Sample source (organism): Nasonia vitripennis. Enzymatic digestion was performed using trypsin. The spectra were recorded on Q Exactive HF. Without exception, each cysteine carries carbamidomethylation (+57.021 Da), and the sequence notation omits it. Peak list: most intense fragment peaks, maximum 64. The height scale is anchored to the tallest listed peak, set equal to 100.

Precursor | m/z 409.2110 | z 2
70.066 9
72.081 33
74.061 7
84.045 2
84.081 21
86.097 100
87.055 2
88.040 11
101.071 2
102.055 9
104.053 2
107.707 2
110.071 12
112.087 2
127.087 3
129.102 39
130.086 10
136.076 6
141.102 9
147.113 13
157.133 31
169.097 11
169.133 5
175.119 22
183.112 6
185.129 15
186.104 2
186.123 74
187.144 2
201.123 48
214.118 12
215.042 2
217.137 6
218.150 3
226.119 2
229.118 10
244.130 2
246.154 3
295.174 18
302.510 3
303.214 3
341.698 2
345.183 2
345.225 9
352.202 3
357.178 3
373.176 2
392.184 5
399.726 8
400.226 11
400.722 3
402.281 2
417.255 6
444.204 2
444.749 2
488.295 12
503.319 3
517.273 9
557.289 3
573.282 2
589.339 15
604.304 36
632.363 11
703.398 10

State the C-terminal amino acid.
Arginine, R.

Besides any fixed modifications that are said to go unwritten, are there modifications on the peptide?
None.

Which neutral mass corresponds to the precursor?
Neutral mass: 816.407 Da; formula: (m/z − 1.00728) × 2.

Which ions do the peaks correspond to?
* 175.119 = y1
* 246.154 = y2
* 345.225 = y3
* 517.273 = y5
* 604.304 = y6
* 214.118 = b2
* 87.055 = a1
* 186.123 = a2
* 226.119 = int VSG-18
* 244.130 = int VSG
* 72.081 = immonium V
* 88.040 = immonium D
* 112.087 = immonium R-17

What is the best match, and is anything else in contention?
#1 NVSGDVAR [0.98]

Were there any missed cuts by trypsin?
No missed sites.

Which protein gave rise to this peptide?
Coatomer subunit gamma (A0A7M7PXV6), residues 167 to 174.

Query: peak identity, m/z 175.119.
What appears at m/z 175.119 is y1, namely the last residue (R), charge 1+.